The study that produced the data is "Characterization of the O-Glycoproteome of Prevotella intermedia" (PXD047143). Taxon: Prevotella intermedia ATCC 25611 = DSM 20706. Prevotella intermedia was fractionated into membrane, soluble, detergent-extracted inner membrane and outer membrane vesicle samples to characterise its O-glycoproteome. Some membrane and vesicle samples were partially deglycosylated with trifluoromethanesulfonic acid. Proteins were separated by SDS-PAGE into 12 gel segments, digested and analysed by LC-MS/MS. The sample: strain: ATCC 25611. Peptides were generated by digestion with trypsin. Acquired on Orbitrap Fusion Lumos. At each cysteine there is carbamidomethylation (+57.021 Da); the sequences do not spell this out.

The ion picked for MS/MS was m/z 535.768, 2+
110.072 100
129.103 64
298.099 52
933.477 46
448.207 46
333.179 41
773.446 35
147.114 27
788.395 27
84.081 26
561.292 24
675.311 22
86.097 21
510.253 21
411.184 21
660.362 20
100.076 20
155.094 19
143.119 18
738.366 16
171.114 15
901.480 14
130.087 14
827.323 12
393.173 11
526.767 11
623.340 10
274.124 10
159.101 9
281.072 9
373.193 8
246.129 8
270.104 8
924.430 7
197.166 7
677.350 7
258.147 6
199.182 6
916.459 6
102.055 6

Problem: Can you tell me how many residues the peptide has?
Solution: Residue count: 9.

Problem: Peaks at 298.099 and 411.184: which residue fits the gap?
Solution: The interval measures 113.085 and matches leucine or isoleucine (L/I), residue mass 113.084.

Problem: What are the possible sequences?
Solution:
1. HCIVLN(deam)GEK (prob. 0.99)

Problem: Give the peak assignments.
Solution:
- 147.114: y1
- 333.179: y3
- 448.207: y4
- 561.292: y5
- 660.362: y6
- 773.446: y7
- 933.477: y8
- 298.099: b2
- 411.184: b3
- 510.253: b4
- 623.340: b5
- 738.366: b6
- 924.430: b8
- 129.103: y1-H2O
- 130.087: y1-NH3
- 258.147: y2-H2O
- 916.459: y8-NH3
- 393.173: b3-H2O
- 270.104: a2
- 526.767: prec-H2O 2+
- 246.129: int. CI-CO
- 274.124: int. CI
- 373.193: int. CIV
- 84.081: imm. K-NH3
- 86.097: imm. L/I
- 102.055: imm. E
- 110.072: imm. H